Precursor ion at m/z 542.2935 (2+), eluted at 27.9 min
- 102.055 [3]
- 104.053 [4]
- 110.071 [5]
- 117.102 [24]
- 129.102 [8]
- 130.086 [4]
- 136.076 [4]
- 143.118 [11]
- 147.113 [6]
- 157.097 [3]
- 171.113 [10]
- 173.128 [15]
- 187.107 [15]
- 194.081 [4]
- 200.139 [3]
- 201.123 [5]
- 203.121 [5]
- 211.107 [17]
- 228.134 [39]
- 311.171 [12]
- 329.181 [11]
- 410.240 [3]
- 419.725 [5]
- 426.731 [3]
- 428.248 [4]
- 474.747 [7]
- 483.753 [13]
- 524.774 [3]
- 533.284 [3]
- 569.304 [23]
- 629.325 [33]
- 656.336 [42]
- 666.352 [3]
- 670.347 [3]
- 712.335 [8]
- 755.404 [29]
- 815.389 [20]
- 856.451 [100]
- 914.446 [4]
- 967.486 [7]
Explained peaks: y8 856.45; y6 656.34; b2 228.13; y7 755.40; y5 569.30; b2-17 211.11; internal TV-28 173.13; y2 187.11; y9-18^2 483.75; b3-18 311.17; b3 329.18; y9-17 967.49; internal TV 201.12; y8-18^2 419.73; b4 428.25; b4-18 410.24; parent-18^2 533.28; a2 200.14; Imm-E 102.06
Peptide call: VQTVSPREPA
Est. probability: 99%
Runners-up: -
Mods: none; Formula: C46H78N14O16; Precursor error: +0.4 ppm; Matched intensity: 67%; Cleavages seen: 5 of 9; Protein match: Pleckstrin homology domain-containing family A member 1 (PLEKHA1, Q9HB21); Location: 358-367; Observed mass: 1082.572 Da

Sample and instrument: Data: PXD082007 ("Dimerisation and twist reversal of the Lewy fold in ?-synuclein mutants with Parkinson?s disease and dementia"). organism=Homo sapiens. Experimental condition: material: brain; extract: sarkosyl-insoluble fraction; method: label-free LC-MS/MS, Q Exactive Plus. Digest: trypsin. Which fragmentation method? HCD.